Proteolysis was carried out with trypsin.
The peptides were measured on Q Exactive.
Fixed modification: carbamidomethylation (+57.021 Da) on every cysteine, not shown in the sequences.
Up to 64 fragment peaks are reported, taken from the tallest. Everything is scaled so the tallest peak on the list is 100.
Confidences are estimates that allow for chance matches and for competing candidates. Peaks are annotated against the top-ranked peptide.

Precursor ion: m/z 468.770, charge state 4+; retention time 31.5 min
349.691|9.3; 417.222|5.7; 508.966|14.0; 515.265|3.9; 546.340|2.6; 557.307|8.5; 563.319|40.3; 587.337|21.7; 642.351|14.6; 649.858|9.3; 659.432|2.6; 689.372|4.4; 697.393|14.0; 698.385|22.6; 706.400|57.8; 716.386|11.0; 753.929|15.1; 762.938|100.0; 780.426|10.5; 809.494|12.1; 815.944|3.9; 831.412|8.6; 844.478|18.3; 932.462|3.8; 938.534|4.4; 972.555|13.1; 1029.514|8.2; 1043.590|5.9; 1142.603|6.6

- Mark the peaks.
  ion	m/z
y(5)-H2O++	349.69
y(12)+++	508.97
y(8)++	515.27
int YLIR	546.34
y(13)+++	563.32
y(4)	587.34
y(10)++	649.86
y(11)-H2O++	697.39
y(5)-H2O	698.39
y(11)++	706.40
y(5)	716.39
y(12)-H2O++	753.93
y(12)++	762.94
y(6)	831.41
y(13)++	844.48
y(7)	932.46
y(8)	1029.51
y(9)	1142.60

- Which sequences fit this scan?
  {"LAYLIRLPTDEHRFK": "99%"}

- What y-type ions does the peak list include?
  y4, y5, y6, y7, y8, y9, y10, y11, y12 and y13.